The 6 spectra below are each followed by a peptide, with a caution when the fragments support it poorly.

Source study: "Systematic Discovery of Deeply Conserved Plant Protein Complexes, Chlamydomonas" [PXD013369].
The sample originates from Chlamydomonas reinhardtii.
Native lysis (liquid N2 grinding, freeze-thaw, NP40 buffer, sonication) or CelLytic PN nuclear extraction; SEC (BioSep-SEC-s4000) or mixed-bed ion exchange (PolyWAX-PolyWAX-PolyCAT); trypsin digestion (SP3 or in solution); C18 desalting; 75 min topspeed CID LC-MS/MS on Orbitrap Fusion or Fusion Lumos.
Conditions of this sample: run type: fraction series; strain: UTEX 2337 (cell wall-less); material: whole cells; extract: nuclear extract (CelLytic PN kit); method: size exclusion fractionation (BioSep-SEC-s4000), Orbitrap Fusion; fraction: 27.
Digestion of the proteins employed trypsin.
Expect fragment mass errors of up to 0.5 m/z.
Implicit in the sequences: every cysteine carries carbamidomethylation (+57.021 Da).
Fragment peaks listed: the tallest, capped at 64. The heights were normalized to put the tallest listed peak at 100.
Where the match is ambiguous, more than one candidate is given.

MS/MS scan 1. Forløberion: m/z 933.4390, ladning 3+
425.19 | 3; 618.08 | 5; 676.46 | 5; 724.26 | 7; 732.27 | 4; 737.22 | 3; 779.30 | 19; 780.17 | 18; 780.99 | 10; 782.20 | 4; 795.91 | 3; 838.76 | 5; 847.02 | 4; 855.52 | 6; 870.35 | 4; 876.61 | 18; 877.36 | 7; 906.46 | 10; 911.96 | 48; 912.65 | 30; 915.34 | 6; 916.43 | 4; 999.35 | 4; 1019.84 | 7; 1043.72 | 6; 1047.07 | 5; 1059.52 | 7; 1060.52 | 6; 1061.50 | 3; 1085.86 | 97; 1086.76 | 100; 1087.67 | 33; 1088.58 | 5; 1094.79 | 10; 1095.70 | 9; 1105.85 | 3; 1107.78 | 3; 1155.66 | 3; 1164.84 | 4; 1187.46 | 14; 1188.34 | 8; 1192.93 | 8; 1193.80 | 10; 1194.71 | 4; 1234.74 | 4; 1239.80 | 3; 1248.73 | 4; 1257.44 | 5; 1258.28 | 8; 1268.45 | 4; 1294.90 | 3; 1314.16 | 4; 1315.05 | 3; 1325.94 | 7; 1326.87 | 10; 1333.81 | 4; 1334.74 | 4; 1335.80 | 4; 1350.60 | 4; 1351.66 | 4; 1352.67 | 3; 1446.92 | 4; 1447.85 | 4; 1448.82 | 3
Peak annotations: y3+ +YDK 425.19, y10+ 1351.66, y13++ +EVI 847.02, y16++ +YTE 1043.72, y17++ +K 1107.78, y21++ 1314.16, y21+++ 876.61, b11+ 1234.74, b12+ +V 1333.81, b13+ +I 1446.92, b20++ 1187.46, y10+ M+1 1352.67, b13+ M+1 1447.85
Proposed peptide: GILEGNKYTEEVIYKEEN[Deamidated]M[Oxidation]DYDK selected as M+1
Confidence: 0.55
Other candidates: GILEGN[Deamidated]KYTEEVIYKEENM[Oxidation]DYDK selected as M+1, probability 0.25; GILEGNKYTEEVIYKEENM[Oxidation]DYDK selected as M+2, probability 0.10
Measured neutral mass: 2797.295 Da (M+1 peak)

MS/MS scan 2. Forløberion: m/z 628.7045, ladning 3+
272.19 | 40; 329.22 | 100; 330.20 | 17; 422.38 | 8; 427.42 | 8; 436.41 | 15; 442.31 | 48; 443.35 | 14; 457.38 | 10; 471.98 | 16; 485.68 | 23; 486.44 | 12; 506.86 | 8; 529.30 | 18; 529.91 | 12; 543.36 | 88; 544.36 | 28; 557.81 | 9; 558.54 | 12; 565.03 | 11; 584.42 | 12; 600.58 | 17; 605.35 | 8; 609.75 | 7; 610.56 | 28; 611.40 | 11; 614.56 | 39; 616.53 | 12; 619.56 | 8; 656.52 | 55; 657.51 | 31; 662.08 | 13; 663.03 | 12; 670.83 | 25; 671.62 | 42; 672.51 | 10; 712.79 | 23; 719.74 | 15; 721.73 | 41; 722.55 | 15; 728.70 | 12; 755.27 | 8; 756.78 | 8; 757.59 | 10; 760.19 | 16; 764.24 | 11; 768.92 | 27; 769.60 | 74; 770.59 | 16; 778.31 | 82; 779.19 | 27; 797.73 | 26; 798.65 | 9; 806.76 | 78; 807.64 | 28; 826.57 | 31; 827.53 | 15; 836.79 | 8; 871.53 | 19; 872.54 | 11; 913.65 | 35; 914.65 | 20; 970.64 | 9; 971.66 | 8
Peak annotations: y2+ +PR 272.19, y3+ +G 329.22, y4+ +I 442.31, y5+ +T 543.36, y6+ +L 656.52, y7+ +L 769.60, y8+ +G 826.57, y9+ +S 913.65, y9++ 457.38, y10++ +V 506.86, y15++ 756.78, b6+ 584.42, b9+ +SSL 871.53, b9++ 436.41, b10+ +V 970.64, b11++ +S 529.30, b12++ +G 557.81, b13++ +L 614.56, b15++ +LT 721.73, b16++ +I 778.31, b17++ +G 806.76, b9-H2O++ 427.42, b13-H2O++ 605.35, b14-H2O++ 662.08, y4+ M+1 443.35, y5+ M+1 544.36, y6+ M+1 657.51, y7+ M+1 770.59, y8+ M+1 827.53, b9+ M+1 872.54, y9+ M+1 914.65
Proposed peptide: AGKDIVSSLVSGLLTIGPR selected as M+1
Confidence: 0.99
Other candidates: none
Modified residues: none
Elemental formula: C83H147N23O26
Matched intensity: 65%
Bonds covered: 11 of 18
Measured neutral mass: 1883.092 Da (M+1 peak)

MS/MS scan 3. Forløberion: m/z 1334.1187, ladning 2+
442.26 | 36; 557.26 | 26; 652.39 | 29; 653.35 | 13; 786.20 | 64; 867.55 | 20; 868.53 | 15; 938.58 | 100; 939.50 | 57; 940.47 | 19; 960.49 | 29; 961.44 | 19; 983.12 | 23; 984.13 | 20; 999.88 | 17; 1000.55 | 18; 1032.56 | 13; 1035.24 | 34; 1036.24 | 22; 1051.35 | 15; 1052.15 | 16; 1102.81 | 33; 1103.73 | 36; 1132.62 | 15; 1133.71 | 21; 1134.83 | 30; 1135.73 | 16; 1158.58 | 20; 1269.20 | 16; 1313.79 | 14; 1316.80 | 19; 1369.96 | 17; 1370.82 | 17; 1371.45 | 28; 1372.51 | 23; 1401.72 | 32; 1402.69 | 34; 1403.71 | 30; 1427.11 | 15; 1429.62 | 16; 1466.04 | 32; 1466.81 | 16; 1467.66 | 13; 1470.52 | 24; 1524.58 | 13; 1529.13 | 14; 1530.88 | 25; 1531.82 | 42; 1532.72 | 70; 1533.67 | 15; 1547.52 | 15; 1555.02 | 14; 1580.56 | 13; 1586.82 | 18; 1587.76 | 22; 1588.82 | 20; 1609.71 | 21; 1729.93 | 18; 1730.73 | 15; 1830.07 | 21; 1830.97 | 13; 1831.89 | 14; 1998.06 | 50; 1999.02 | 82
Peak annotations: y4+ 442.26, y5+ +D 557.26, y9+ 960.49, y11+ +TA 1132.62, y14+ +APT 1401.72, y17+ +GGA 1586.82, y20+ +GGE 1830.07, y22+ +PA 1998.06, y22++ 999.88, y23++ +A 1035.24, y25++ +AQ 1134.83, b8-NH3+ 652.39, b8-NH3+ M+1 653.35, y9+ M+1 961.44, y14+ M+1 1402.69, y17+ M+1 1587.76, y20+ M+1 1830.97
Proposed peptide: QGGGVAQAPAGGEGGAAPTTAGCADDGLPR selected as M+1
Confidence: 0.60
Other candidates: none
Measured neutral mass: 2666.223 Da (M+1 peak)

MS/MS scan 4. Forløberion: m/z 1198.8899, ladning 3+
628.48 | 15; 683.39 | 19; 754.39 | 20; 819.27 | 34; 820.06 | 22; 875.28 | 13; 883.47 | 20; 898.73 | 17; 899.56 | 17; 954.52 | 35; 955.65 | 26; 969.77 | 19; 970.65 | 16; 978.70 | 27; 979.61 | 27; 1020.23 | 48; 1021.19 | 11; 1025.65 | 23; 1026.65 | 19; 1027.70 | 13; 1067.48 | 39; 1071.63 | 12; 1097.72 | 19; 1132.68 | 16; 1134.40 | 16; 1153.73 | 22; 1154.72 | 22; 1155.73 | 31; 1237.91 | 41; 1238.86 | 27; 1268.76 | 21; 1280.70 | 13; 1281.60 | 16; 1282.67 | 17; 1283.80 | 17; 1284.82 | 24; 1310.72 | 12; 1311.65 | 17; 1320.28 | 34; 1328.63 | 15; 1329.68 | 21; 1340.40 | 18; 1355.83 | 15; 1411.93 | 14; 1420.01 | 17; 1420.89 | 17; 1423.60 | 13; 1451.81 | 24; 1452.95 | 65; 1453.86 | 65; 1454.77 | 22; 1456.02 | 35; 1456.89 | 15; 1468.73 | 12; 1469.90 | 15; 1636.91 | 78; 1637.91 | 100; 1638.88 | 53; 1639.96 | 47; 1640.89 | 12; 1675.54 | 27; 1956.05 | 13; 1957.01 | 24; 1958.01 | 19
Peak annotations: y7+ 683.39, y8+ +A 754.39, y9+ +E 883.47, y10+ +A 954.52, y11+ +A 1025.65, y13+ +GA 1153.73, y14+ +E 1282.67, y15+ +E 1411.93, y16+ +G 1468.73, y18+ +PA 1636.91, y18++ 819.27, y24++ 1132.68, y30++ 1452.95, y33+++ +EEK 1097.72, b12+ 1328.63, b18+ 1956.05, b18++ 978.70, b22++ 1155.73, b28++ 1420.01, y16-NH3+ 1451.81, y26-H2O++ 1237.91, b18-H2O++ 969.77, b12-H2O+ or b26-H2O++ 1310.72, y10+ M+1 955.65, y11+ M+1 1026.65, y14+ M+1 1283.80
Proposed peptide: EGDEEKPEGEEVKAAEEVPAGEEGAAAEAPAAEAPK selected as M+3
Confidence: 0.90
Other candidates: none
Modified residues: none
Elemental formula: C150H235N39O63
Matched intensity: 41%
Bonds covered: 13 of 35
Measured neutral mass: 3593.648 Da (M+3 peak)

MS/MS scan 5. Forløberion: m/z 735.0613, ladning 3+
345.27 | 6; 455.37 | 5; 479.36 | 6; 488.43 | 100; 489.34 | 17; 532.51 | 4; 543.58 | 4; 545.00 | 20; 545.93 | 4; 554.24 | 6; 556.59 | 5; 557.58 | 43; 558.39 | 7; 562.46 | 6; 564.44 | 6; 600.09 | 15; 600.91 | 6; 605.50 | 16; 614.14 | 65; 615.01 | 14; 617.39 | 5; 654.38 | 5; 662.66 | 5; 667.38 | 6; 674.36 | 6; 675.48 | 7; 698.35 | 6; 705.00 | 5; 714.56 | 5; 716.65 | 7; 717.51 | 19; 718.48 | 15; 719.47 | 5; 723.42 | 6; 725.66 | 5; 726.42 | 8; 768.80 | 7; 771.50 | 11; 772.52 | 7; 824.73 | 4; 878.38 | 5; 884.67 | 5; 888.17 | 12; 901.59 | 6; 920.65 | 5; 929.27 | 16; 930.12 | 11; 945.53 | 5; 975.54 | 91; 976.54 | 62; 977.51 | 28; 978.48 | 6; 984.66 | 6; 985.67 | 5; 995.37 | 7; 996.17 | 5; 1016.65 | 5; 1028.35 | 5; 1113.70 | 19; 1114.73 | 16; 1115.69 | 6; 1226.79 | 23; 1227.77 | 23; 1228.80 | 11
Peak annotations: y3+ +PTK 345.27, y6+ +GSQ 617.39, y7+ +T 718.48, y8+ +C 878.38, y9+ +P 975.54, y9++ 488.43, y10++ +I 545.00, y13++ +PIE 714.56, b6+ 717.51, b9+ +GPI 984.66, b10+ +E 1113.70, b10++ 557.58, b11+ +I 1226.79, b11++ 614.14, b12++ +P 662.66, b19++ 1028.35, b17++ or y17-H2O++ 929.27, y7+ M+1 719.47, y9+ M+1 976.54, b10+ M+1 1114.73
Proposed peptide: VINKVYGPIEIPCTGSQPTK selected as M+2
Confidence: 0.99
Other candidates: none
Modified residues: only the fixed ones
Elemental formula: C98H161N25O30S
Matched intensity: 60%
Bonds covered: 10 of 19
Measured neutral mass: 2202.162 Da (M+2 peak)

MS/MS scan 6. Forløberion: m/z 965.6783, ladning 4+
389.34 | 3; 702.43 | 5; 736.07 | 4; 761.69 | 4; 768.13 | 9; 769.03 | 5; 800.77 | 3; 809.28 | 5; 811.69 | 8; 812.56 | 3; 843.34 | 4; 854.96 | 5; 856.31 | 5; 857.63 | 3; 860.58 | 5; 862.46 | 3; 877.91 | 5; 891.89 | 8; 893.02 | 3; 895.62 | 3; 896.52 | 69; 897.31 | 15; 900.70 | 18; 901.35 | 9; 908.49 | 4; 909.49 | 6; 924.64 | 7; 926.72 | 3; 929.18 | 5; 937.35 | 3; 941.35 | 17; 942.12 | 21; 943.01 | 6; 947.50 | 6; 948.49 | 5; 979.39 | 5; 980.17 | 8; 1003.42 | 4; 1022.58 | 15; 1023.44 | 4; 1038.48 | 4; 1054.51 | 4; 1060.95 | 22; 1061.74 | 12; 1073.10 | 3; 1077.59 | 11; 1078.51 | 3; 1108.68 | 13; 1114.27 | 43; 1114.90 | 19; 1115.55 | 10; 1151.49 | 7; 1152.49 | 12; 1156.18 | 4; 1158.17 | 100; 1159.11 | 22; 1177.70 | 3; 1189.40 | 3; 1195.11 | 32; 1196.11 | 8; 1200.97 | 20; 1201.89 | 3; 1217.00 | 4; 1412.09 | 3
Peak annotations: y6+ 702.43, y20+++ 768.13, y21+++ +M 811.69, y24+++ +PYE 941.35, b3+ +FLQ 389.34, b8+ 1038.48, y26+++ or b16++ 1022.58, y28+++ or b18-H2O++ 1114.27
Proposed peptide: FLQMCDENPYEMPHHDEAQWFSGGHLGTQIQR selected as M+1
Confidence: 0.65
Other candidates: none
Measured neutral mass: 3858.684 Da (M+1 peak)